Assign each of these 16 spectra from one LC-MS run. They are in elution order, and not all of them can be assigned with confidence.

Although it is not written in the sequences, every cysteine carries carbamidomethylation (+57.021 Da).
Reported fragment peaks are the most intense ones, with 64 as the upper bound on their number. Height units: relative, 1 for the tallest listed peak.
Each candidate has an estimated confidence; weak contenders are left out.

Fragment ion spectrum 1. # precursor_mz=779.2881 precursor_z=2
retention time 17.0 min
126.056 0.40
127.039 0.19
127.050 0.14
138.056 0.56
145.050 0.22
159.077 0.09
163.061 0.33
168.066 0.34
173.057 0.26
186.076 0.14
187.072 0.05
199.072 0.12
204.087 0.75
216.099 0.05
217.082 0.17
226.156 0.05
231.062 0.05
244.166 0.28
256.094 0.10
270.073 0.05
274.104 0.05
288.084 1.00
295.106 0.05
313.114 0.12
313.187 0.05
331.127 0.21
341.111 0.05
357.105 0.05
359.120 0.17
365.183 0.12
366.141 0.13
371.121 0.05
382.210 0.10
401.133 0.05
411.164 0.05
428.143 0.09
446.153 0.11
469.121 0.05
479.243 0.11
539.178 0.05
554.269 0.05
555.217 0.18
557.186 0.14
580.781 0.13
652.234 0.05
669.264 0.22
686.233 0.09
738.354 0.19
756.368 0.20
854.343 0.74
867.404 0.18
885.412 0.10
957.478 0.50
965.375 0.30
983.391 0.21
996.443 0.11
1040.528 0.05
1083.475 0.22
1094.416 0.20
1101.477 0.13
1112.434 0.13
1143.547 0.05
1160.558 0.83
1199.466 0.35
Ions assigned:
y2 +PK 244.166
y3 +S(+79.97) 411.164
y5 +GS 555.217
y6 +N 669.264
y8 +GQ 854.343
y9 +E 983.391
y10 +E 1112.434
y11 +S 1199.466
b2 +GD 173.057
b3 +D 288.084
b4 +A 359.120
b5 +S 446.153
y2-H2O 226.156
y3-H3PO4 313.187
y6-NH3 652.234
y8-H3PO4 756.368
y9-H3PO4 885.412
y9-H2O 965.375
y10-H2O 1094.416
y11-H3PO4 1101.477
b3-H2O 270.073
b4-H2O 341.111
b5-H2O 428.143
b6-H2O 557.186
b7-H2O 686.233
a4 331.127
internal AS 159.077
internal DA 187.072
internal SE-H2O 199.072
internal SE 217.082
internal DD 231.062
internal DAS-H2O 256.094
internal DAS 274.104
Peptide candidates: {"GDDASEEGQNGSS(+79.97)PK": "98%"}
Theoretical neutral mass: 1556.5628 Da | Precursor neutral mass: 1556.562 Da

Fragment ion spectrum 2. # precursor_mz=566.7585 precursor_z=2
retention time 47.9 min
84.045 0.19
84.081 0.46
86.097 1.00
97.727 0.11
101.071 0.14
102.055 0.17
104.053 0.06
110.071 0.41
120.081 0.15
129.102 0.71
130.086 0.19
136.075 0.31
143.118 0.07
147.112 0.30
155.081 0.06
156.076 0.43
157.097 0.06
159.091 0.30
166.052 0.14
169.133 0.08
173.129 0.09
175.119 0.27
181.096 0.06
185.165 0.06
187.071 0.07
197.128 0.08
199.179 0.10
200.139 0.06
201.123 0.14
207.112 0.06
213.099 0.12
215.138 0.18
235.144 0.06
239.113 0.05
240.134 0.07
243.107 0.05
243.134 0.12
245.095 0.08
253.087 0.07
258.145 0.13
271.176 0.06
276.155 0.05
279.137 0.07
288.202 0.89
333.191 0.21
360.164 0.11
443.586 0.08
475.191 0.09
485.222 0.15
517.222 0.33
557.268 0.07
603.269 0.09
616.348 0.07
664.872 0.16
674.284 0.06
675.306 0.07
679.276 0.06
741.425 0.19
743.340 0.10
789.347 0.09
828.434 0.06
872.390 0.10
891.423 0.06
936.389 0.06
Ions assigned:
y1 +H 156.076
y2 +G 213.099
y3 +F 360.164
y4 +D 475.191
y6 +TV 675.306
y7 +N 789.347
y8 +M(+15.99) 936.389
y9²⁺ +P 517.222
b2 +VP 197.128
y8-CH4SO 872.390
y9-CH4SO²⁺ 485.222
a2 169.133
Imm-M 104.053
Imm-H 110.071
Imm-F 120.081
Peptide candidates: {"VPM(+15.99)NTVDFGH": "99%"}
Theoretical neutral mass: 1131.5019 Da | Precursor neutral mass: 1131.502 Da

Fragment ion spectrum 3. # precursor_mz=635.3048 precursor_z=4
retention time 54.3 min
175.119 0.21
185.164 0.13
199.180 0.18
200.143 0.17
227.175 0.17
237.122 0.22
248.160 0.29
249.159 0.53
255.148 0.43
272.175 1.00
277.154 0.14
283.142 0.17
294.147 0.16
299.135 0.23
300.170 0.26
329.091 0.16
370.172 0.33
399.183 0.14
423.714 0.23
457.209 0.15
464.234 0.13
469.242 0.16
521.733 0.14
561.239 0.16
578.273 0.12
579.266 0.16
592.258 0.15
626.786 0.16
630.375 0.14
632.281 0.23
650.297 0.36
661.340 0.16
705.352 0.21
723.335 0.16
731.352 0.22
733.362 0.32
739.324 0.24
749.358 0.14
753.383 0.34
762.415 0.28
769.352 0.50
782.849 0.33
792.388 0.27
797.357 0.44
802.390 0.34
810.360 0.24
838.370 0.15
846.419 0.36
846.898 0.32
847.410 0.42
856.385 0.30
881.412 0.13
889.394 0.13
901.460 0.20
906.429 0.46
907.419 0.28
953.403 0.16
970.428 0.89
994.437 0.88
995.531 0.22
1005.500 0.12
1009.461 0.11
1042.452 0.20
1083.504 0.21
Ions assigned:
y2 +TK 248.160
y4 +SE 464.234
y5 +D 579.266
y6 +A 650.297
y8 +PV 846.419
y8²⁺ 423.714
b13²⁺ 782.849
b14²⁺ +K 846.898
y6-H2O 632.281
y7-H2O 731.352
Peptide candidates: {"KPYQLIAQDNEPEKPVADSETK and a calcium ion in place of two protons (+37.947 Da), position not fixed by the fragments": "40%"}
Precursor neutral mass: 2537.190 Da

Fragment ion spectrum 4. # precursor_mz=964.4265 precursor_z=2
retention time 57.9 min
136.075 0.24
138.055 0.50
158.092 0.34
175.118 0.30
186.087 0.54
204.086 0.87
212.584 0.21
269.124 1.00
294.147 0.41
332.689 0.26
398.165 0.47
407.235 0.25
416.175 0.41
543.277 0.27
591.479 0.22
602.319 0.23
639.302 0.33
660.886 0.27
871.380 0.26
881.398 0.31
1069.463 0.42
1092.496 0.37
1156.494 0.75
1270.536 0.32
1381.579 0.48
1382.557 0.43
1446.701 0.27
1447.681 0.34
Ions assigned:
y2 +M(+15.99)K 294.147
y3 +L 407.235
y7 881.398
y9 +GM 1069.463
y10 +S 1156.494
y11 +N 1270.536
y15²⁺ 871.380
b2 +NA 186.087
b4 +TE 416.175
y10-CH4SO 1092.496
y12-NH3 1381.579
y13-CH4SO 1447.681
b3-H2O 269.124
b4-H2O 398.165
b6-H2O 639.302
a2 158.092
Peptide candidates: {"NATELQNSGMSEEELM(+15.99)K picked at isotope +1": "99%"}
Theoretical neutral mass: 1925.8347 Da | Precursor neutral mass: 1926.838 Da (M+1 peak)

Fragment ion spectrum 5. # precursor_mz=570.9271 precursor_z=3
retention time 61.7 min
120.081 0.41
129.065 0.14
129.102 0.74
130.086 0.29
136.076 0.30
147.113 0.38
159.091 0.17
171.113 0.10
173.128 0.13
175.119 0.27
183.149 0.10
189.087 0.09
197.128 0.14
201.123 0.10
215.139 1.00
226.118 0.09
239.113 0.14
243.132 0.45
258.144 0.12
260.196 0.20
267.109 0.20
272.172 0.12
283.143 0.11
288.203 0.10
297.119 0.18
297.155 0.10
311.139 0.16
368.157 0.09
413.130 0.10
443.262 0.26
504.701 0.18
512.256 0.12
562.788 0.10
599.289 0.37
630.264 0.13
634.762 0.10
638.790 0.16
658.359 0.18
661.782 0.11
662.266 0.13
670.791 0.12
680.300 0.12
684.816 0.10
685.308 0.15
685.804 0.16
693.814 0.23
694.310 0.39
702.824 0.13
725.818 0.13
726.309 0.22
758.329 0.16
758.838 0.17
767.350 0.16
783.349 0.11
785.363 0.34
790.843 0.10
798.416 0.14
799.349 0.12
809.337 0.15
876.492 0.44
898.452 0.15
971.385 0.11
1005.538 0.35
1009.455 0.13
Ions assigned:
y1 +K 147.113
y4 +PAQ 443.262
y8 971.385
y12²⁺ 670.791
y14²⁺ +EQ 799.349
b2 +LE 243.132
y1-H2O 129.102
y1-NH3 130.086
y2-NH3 258.144
y12-H2O²⁺ 661.782
y13-H2O²⁺ 725.818
y13-NH3²⁺ 726.309
y14-CH4SO²⁺ 767.350
y14-NH3²⁺ 790.843
a2 215.139
internal PAQ 297.155
Peptide candidates: {"LEQGQAIDDLM(+15.99)PAQK plus a calcium ion in place of two protons (+37.947 Da), site not determined": "40%"}
Precursor neutral mass: 1709.759 Da

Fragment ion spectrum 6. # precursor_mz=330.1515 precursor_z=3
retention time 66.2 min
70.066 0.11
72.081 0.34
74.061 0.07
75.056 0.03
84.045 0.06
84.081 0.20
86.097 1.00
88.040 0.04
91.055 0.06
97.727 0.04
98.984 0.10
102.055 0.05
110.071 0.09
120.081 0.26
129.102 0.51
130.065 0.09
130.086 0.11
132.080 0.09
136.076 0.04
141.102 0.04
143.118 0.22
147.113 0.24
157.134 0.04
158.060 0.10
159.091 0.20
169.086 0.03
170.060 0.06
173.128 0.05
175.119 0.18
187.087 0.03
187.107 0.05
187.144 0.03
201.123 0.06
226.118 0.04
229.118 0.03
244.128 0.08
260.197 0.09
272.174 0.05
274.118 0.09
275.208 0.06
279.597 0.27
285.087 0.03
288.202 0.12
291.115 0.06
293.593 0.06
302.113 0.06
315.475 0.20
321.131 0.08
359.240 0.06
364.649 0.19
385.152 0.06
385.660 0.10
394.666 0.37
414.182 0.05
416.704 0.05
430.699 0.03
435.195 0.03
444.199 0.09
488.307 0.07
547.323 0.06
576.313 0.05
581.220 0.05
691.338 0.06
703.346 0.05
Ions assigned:
y1 +R 175.119
y2 +I 288.202
y3 +A 359.240
y5²⁺ +DE(+37.95) 321.131
y6²⁺ +F 394.666
y7²⁺ +V 444.199
b2 +TV 201.123
y6-H2O²⁺ 385.660
y7-H2O²⁺ 435.195
a1 74.061
a2 173.128
Imm-V 72.081
Imm-L/I 86.097
Imm-D 88.040
Imm-F 120.081
Peptide candidates: {"TVFDEAIR plus a calcium ion in place of two protons (+37.947 Da), site not determined": "90%"}
Precursor neutral mass: 987.433 Da

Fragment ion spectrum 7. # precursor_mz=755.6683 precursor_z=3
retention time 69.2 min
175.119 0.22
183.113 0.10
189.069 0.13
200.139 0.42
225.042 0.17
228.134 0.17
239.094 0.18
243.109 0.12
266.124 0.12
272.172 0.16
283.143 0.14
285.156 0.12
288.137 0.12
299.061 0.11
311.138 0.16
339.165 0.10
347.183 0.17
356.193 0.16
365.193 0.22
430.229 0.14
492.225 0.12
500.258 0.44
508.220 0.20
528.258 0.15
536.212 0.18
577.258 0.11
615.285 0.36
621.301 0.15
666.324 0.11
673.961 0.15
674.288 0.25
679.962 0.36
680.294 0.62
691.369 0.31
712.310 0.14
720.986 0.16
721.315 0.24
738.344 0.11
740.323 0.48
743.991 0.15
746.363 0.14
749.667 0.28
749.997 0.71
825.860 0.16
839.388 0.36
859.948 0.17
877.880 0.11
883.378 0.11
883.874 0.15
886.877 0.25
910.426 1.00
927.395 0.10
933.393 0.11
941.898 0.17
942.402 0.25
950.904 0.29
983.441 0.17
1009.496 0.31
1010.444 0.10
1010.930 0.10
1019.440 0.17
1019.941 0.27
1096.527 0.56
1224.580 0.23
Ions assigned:
y1 +R 175.119
y2 +P 272.172
y4 +NN 500.258
y5 +D 615.285
y16²⁺ 886.877
y17²⁺ +Q 950.904
y18²⁺ +H 1019.440
y18³⁺ 679.962
b2 +NL 228.134
b3 +H 365.193
b15²⁺ 825.860
b16²⁺ +D 883.378
y16-H2O²⁺ 877.880
y17-H2O²⁺ 941.898
y17-NH3²⁺ 942.402
y18-NH3²⁺ 1010.930
b3-H2O 347.183
b8-H2O 910.426
a2 200.139
precursor-H2O³⁺ 749.667
precursor-NH3³⁺ 749.997
internal HQ 266.124
y18³⁺ M+1 680.294
b16²⁺ M+1 883.874
y18²⁺ M+1 1019.941
Peptide candidates: {"NLHQSNFSLSGAQIDDNNPR with a calcium ion in place of two protons (+37.947 Da); the site is not settled": "40%"}
Precursor neutral mass: 2263.983 Da

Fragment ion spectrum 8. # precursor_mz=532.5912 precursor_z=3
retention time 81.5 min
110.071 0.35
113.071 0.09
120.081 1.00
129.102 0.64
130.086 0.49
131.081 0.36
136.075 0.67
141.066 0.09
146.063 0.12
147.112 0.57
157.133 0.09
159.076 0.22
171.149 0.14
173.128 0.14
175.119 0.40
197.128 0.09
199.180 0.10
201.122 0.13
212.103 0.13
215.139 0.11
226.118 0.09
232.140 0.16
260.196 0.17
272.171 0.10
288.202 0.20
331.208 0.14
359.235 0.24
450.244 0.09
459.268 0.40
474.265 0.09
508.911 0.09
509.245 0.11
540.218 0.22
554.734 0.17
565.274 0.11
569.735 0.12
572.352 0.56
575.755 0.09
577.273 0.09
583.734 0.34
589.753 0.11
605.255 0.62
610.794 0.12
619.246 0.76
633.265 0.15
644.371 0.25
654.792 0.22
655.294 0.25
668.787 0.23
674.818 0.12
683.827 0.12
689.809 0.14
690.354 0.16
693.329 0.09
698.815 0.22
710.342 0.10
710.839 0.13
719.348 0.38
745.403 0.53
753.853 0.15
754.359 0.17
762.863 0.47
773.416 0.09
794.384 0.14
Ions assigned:
y1 +K 147.112
y2 +L 260.196
y12²⁺ 683.827
y13²⁺ +A 719.348
y14²⁺ +S 762.863
y14³⁺ 508.911
b2 +AS 159.076
y1-H2O 129.102
y1-NH3 130.086
y11-NH3²⁺ 610.794
y12-H2O²⁺ 674.818
y13-H2O²⁺ 710.342
y13-NH3²⁺ 710.839
y14-H2O²⁺ 753.853
b2-H2O 141.066
b3-H2O 212.103
a2 131.081
y14³⁺ M+1 509.245
y14-H2O²⁺ M+1 754.359
Peptide candidates: {"ASAELALGENNEVLK with a calcium ion in place of two protons (+37.947 Da); the site is not settled": "40%"}
Precursor neutral mass: 1594.752 Da

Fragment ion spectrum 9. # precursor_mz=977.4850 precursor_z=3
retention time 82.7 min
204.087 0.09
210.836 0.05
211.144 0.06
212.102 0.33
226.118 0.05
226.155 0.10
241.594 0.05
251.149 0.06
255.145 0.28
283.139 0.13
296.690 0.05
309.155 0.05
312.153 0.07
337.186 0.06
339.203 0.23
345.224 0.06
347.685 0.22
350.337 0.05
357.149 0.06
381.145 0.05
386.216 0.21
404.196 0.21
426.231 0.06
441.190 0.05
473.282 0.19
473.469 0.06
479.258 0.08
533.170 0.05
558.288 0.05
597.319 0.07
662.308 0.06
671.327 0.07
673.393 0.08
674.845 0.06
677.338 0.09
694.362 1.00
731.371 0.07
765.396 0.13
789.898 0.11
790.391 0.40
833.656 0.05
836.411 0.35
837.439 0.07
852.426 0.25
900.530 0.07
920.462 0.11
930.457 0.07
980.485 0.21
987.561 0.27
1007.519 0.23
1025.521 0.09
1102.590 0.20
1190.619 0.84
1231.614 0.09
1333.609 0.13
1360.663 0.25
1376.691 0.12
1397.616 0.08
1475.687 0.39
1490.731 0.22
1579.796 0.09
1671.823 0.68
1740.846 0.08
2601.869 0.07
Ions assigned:
y3 +PNR 386.216
y5 +PN 597.319
y6 +P 694.362
y6²⁺ 347.685
y7 +A 765.396
y8 +S 852.426
y9 +Q 980.485
y11 +PL 1190.619
y13 +GE 1376.691
y14 +N 1490.731
b4 357.149
b10 1007.519
y6-NH3 677.338
b6-NH3²⁺ 283.139
b12-NH3²⁺ 662.308
internal PPN 309.155
internal PLQ 339.203
internal PTVQ 426.231
Peptide candidates: {"ANGNPKPTVQWM(+15.99)VNGEPLQSAPPNPNR picked at isotope +1": "90%"}
Theoretical neutral mass: 2928.4301 Da | Precursor neutral mass: 2929.433 Da (M+1 peak)

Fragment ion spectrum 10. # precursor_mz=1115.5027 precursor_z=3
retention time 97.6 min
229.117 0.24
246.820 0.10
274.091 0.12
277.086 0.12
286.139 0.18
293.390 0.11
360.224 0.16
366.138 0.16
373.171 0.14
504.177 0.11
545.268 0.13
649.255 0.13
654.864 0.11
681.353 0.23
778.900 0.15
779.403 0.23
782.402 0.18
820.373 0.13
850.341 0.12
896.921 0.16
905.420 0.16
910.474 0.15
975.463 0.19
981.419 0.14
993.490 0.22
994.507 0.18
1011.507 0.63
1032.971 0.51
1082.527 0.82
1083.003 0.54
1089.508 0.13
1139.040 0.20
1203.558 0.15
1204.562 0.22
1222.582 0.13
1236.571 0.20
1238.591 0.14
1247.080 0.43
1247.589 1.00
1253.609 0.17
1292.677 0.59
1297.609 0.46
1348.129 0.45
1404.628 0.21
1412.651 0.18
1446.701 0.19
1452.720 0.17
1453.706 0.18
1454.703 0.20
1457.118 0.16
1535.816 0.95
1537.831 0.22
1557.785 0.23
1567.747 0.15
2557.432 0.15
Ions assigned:
y4 360.224
y7 +YGT 681.353
y8 +T 782.402
y9 +Q 910.474
y10 +T 1011.507
y11 +A 1082.527
y13 +PL 1292.677
y14 +C 1452.720
y15 +D 1567.747
y19²⁺ 975.463
y20²⁺ +D 1032.971
y22²⁺ +IV 1139.040
y23²⁺ +E 1203.558
y24²⁺ +S 1247.080
y25²⁺ +T 1297.609
y26²⁺ +T 1348.129
y27²⁺ +E 1412.651
b2 +LD 229.117
b3 +G 286.139
b4 +S 373.171
b6 +M(+15.99)E 649.255
y10-H2O 993.490
y24-NH3²⁺ 1238.591
b26-H2O²⁺ 1404.628
internal M(+15.99)E 277.086
y24²⁺ M+1 1247.589
Peptide candidates: {"LDGSM(+15.99)ETTSEIVDSASHDCPLATQTYGTAAAK picked at isotope +1": "99%"}
Theoretical neutral mass: 3342.4868 Da | Precursor neutral mass: 3343.486 Da (M+1 peak)

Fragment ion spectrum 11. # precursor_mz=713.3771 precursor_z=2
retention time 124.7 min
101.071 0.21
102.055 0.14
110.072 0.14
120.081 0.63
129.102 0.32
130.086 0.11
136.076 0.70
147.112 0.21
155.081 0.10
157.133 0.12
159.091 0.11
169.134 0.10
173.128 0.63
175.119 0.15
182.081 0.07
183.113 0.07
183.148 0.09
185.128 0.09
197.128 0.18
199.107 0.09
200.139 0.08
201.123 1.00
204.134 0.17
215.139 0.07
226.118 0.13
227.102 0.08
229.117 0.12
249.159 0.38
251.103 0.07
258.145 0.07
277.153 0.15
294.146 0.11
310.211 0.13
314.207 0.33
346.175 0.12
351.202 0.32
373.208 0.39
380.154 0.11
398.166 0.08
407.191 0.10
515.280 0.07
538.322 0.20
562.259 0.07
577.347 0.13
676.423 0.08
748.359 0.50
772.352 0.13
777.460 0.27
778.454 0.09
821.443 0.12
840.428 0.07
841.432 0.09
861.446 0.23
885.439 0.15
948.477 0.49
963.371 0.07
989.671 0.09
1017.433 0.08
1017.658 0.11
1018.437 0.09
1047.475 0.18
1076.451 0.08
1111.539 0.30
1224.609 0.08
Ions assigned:
y1 +K 147.112
y2 +M(+15.99) 294.146
y6 772.352
y7 +L 885.439
b2 +LA 185.128
y1-H2O 129.102
y1-NH3 130.086
y7-CH4SO 821.443
a2 157.133
Imm-Q 101.071
Imm-Y 136.076
Peptide candidates: {"LAQNILSYLDM(+15.99)K picked at isotope +1": "65%"}
Precursor neutral mass: 1424.740 Da (M+1 peak)

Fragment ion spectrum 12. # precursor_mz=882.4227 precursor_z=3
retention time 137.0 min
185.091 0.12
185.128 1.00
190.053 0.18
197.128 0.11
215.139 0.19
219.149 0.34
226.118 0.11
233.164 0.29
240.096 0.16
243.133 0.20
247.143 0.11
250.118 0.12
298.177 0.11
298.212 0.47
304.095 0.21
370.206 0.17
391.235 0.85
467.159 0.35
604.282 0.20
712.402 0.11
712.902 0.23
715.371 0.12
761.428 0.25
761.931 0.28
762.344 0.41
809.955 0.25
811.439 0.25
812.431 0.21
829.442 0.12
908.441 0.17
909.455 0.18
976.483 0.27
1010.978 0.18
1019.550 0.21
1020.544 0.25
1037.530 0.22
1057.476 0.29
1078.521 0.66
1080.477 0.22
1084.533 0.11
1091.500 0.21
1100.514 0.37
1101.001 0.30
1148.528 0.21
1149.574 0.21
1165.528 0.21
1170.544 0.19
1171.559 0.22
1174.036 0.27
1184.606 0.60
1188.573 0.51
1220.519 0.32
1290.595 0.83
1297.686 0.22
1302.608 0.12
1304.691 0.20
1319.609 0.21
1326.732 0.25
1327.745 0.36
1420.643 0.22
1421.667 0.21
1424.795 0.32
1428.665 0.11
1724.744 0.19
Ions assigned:
y3 +PFK 391.235
y9 1078.521
y11 +PD 1290.595
y18²⁺ 1057.476
y19²⁺ +S 1101.001
b2 +AL 185.128
b3 +L 298.212
b9 976.483
y20-H2O²⁺ 1165.528
Peptide candidates: {"ALLFSN(+0.98)NSQELHPDPFQAEDPFK": "40%", "ALLFSNN(+0.98)SQELHPDPFQAEDPFK": "35%", "ALLFSNNSQ(+0.98)ELHPDPFQAEDPFK": "5%"}
Positional isomers that this scan does not fully resolve.
Precursor neutral mass: 2644.246 Da

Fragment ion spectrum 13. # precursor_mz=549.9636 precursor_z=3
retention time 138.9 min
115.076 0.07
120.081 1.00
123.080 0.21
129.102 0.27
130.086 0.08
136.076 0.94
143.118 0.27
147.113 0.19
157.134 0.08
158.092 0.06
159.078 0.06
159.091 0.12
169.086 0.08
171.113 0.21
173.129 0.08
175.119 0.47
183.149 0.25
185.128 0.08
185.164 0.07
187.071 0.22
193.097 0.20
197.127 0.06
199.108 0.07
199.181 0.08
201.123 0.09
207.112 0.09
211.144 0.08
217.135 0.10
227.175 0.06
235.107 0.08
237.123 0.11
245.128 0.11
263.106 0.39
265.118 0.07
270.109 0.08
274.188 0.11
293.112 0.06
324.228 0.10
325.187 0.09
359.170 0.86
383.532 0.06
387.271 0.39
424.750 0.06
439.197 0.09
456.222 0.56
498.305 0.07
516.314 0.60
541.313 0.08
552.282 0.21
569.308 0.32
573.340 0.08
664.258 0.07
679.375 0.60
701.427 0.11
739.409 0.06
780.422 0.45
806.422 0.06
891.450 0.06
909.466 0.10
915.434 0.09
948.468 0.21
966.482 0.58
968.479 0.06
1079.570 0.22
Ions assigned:
y1 +R 175.119
y2 +V 274.188
y3 +L 387.271
y4 +E 516.314
y5 +Y 679.375
y6 +T 780.422
y7 +E 909.466
y8 +G 966.482
y9 +L 1079.570
b2 +PF 245.128
b3 +N 359.170
b4 +P 456.222
b5 +L 569.308
b7 +LG 739.409
y1-NH3 158.092
y4-H2O 498.305
y7-H2O 891.450
y8-H2O 948.468
b4-NH3 439.197
b5-NH3 552.282
a2 217.135
a5 541.313
internal LG-CO 143.118
internal GE-CO 159.078
internal LG 171.113
internal PL-CO 183.149
internal GE 187.071
internal LL-CO 199.181
internal PL 211.144
internal LL 227.175
internal TY-CO 237.123
internal TY 265.118
internal YE 293.112
internal PLL 324.228
internal NPL 325.187
Imm-F 120.081
Imm-Y 136.076
Peptide candidates: {"PFNPLLGETYELVR": "99%"}
Theoretical neutral mass: 1646.8668 Da | Precursor neutral mass: 1646.869 Da

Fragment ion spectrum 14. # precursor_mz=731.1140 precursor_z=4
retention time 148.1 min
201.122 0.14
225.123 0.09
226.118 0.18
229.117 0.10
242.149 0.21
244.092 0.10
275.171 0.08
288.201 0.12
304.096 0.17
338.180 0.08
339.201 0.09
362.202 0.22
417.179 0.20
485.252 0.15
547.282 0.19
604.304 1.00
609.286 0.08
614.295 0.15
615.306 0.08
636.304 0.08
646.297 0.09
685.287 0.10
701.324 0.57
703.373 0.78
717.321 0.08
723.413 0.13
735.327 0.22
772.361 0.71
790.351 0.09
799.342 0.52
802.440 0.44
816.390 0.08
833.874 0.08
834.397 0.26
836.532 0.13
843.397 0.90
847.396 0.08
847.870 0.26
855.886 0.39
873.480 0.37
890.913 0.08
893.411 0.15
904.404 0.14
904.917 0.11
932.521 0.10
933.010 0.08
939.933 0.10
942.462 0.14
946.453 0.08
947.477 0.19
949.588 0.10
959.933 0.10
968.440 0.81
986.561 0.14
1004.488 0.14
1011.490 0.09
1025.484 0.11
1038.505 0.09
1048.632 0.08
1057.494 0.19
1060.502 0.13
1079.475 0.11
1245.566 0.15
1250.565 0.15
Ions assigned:
y3 +AGK 275.171
y4 +S 362.202
y6 +GQ 547.282
y7 +G 604.304
y8 +V 703.373
y9 +V 802.440
y10 +A 873.480
y11 +I 986.561
y21²⁺ 1038.505
b2 +LQ 242.149
b2-NH3 225.123
internal LPQ 339.201
Peptide candidates: {"LQDAFSAIGQNADLDLPQIAVVGGQSAGK with a calcium ion in place of two protons (+37.947 Da); the site is not settled": "40%"}
Precursor neutral mass: 2920.427 Da

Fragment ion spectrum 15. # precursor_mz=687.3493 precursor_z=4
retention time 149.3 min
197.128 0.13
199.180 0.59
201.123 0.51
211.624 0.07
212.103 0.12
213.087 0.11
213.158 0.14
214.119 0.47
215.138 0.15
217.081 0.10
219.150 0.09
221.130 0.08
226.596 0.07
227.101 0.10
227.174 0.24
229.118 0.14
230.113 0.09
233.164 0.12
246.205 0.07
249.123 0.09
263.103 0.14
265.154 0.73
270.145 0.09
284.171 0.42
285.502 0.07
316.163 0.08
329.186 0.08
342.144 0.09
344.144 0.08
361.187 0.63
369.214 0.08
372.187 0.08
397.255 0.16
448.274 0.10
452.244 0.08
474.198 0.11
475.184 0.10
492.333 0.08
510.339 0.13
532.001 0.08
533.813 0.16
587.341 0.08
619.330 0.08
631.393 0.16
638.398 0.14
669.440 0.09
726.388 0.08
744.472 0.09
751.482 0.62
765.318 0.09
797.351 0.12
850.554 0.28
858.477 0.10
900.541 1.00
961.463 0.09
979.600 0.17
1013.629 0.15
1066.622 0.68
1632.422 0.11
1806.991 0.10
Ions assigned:
y2 +HK 284.171
y3 +L 397.255
y4 +L 510.339
y5 +Q 638.398
y6 +L 751.482
y7 +V 850.554
y8 +E 979.600
y9 +S 1066.622
y9²⁺ 533.813
b2 +QT 230.113
b2-H2O 212.103
b2-NH3 213.087
b4-H2O 474.198
b4-NH3 475.184
Peptide candidates: {"QTFDEADKNGDGSLSISEVLQLLHK picked at isotope +2": "70%", "QTFDEADKN(+0.98)GDGSLSISEVLQLLHK picked at isotope +1": "20%"}
A deamidated peptide is hard to tell from a heavier isotope of the unmodified one.
Precursor neutral mass: 2745.368 Da (M+2 peak)

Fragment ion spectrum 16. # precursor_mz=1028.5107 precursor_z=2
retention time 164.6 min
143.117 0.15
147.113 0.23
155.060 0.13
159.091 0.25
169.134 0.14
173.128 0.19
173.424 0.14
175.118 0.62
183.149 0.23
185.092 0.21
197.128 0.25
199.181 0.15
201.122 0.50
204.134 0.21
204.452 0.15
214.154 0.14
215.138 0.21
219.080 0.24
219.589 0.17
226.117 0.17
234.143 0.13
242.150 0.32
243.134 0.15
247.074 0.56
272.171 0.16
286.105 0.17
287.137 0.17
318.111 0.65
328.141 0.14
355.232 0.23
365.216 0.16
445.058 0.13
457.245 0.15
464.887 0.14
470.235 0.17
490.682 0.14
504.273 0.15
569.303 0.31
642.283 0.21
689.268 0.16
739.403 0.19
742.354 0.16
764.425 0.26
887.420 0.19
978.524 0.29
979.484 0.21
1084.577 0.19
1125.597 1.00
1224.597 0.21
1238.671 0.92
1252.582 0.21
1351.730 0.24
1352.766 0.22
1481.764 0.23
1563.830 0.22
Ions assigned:
y1 +R 175.118
y4 +ETV 504.273
y6 +FL 764.425
y8 +DV 978.524
y9 +F 1125.597
y10 +L 1238.671
b3 +AGP 226.117
y13-CH4SO 1563.830
Peptide candidates: {"AGPSDM(+15.99)ELLFDVFLETVR picked at isotope +1": "90%"}
Theoretical neutral mass: 2054.0030 Da | Precursor neutral mass: 2055.007 Da (M+1 peak)

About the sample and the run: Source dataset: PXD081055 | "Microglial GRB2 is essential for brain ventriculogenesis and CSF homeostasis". The analysed material came from Mus musculus. Recorded for this sample: material: whole brain; genotype: wild type (Grb2 fl/fl control). Peptides were generated by digestion with trypsin. Note that the data were acquired on Q Exactive Plus with HCD fragmentation.